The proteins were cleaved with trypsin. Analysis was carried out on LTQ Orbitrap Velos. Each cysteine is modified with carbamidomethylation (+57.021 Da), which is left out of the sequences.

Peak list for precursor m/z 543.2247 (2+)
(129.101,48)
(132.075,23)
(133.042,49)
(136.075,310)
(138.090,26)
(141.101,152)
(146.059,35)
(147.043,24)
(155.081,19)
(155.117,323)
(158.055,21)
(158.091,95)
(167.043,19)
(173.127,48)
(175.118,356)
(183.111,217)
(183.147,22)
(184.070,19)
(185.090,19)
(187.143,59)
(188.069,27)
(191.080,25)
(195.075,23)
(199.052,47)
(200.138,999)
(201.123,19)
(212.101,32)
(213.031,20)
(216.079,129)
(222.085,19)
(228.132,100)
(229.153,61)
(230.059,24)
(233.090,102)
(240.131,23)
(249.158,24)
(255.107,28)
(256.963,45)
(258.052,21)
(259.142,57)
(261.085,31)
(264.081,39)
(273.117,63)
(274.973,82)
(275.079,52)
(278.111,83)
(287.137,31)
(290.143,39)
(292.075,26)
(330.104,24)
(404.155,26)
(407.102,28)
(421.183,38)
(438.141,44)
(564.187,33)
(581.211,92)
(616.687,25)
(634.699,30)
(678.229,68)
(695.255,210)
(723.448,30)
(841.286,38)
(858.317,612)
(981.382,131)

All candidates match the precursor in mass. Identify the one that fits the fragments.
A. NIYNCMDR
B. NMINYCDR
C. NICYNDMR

Which one? A, NIYNCMDR. Count the b and y ions that match: 7 for A, 2 for B and 4 for C.

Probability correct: 99%
Peaks accounted for: 175.118 (y1); 290.143 (y2); 421.183 (y3); 581.211 (y4); 695.255 (y5); 858.317 (y6); 228.132 (b2); 158.091 (y1-NH3); 273.117 (y2-NH3); 404.155 (y3-NH3); 564.187 (y4-NH3); 678.229 (y5-NH3); 841.286 (y6-NH3); 200.138 (a2); 264.081 (CM-CO internal); 275.079 (NC internal); 278.111 (YN internal); 292.075 (CM internal); 407.102 (CMD internal); 438.141 (YNC internal); 133.042 (immonium C(cam)); 136.075 (immonium Y)